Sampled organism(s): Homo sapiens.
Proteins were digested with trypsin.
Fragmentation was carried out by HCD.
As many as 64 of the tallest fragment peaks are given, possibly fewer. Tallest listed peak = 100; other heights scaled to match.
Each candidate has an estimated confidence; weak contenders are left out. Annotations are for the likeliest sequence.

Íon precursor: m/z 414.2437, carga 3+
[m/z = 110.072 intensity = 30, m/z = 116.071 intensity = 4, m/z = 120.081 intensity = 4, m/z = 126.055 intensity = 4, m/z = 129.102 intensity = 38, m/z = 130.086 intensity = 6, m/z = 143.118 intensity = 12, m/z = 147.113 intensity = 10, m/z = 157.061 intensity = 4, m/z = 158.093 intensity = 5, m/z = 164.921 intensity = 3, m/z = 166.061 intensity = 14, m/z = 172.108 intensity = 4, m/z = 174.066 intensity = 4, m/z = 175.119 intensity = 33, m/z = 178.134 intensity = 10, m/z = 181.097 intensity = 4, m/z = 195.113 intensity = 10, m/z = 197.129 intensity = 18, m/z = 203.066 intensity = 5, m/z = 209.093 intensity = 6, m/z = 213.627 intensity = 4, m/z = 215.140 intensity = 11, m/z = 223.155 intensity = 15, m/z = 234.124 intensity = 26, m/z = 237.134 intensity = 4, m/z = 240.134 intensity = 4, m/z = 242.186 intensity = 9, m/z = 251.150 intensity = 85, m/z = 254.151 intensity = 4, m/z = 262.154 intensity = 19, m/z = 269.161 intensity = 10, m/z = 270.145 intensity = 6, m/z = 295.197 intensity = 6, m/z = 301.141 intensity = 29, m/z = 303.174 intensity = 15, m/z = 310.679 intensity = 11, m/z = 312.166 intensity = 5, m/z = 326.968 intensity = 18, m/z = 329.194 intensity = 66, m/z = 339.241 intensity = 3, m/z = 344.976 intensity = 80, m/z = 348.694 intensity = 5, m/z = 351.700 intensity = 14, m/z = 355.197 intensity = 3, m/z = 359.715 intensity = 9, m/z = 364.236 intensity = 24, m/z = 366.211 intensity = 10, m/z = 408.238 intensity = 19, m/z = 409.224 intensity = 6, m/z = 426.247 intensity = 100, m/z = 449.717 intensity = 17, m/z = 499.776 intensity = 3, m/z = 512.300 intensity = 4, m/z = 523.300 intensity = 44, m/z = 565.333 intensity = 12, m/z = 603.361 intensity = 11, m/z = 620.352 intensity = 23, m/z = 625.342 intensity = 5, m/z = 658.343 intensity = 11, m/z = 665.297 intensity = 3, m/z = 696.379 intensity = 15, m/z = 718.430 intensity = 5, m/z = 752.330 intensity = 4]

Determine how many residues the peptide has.
The peptide has 11 residues.

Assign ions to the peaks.
110.07: immonium H
158.09: y1-NH3
175.12: y1
195.11: int(PP)
213.63: y4^2
223.16: a2
242.19: int(LK)
251.15: b2
262.15: y5^2
310.68: y6^2
312.17: y3-NH3
329.19: y3
355.20: int(KEP)
359.72: b6^2
364.24: b3
408.24: y4-H2O
409.22: y4-NH3
426.25: y4
523.30: y5
603.36: b5-H2O
620.35: y6
718.43: b6

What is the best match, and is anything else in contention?
LHLKEPPPPGR
Estimated probability: 0.99

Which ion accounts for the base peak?
At m/z 426.247 the ion is y4, which denotes the last 4 residues (PPGR), charge 1+.

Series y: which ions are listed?
y1, y3, y4, y5 and y6.

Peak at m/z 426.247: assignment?
The peak at m/z 426.247 is the ion y4, which here means the last 4 residues (PPGR), charge 1+.

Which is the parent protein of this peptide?
Forkhead box protein C1 (FOXC1, Q12948), residues 189 to 199.